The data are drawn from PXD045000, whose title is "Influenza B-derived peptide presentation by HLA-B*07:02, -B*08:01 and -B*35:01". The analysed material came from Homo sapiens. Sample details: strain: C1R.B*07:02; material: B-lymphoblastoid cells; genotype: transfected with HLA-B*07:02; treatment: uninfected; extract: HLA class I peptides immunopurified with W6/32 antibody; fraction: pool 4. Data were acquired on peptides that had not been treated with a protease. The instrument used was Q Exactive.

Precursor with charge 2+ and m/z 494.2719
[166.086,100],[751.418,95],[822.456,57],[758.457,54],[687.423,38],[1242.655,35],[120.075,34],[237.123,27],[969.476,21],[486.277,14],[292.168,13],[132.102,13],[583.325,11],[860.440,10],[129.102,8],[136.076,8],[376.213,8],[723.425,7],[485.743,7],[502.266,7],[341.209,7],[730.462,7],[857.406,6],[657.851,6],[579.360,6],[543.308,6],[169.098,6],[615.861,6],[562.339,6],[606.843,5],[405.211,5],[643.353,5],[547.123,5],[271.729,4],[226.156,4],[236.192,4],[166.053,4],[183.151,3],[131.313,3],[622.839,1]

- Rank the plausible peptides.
  1. KPM[Oxidation]LPPAAF: 0.99

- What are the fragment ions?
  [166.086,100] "y1",[751.418,95] "b7",[822.456,57] "b8",[758.457,54] "b8-64",[687.423,38] "b7-64",[1242.655,35] "unknown",[120.075,34] "unknown",[237.123,27] "y2",[969.476,21] "unknown",[486.277,14] "b4",[292.168,13] "b5^2",[132.102,13] "unknown",[583.325,11] "b5",[860.440,10] "unknown",[129.102,8] "unknown",[136.076,8] "unknown",[376.213,8] "b7^2",[723.425,7] "a7",[485.743,7] "unknown",[502.266,7] "y5",[341.209,7] "unknown",[730.462,7] "unknown",[857.406,6] "unknown",[657.851,6] "unknown",[579.360,6] "unknown",[543.308,6] "unknown",[169.098,6] "int. PA",[615.861,6] "unknown",[562.339,6] "unknown",[606.843,5] "unknown",[405.211,5] "y4",[643.353,5] "unknown",[547.123,5] "unknown",[271.729,4] "unknown",[226.156,4] "b2",[236.192,4] "unknown",[166.053,4] "unknown",[183.151,3] "unknown",[131.313,3] "unknown",[622.839,1] "unknown"

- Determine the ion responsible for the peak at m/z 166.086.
  The m/z 166.086 peak is y1, meaning the last residue (F), charge 1+.

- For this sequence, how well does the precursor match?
  The calculated m/z comes out at 494.2702, for an error of +3.4 ppm.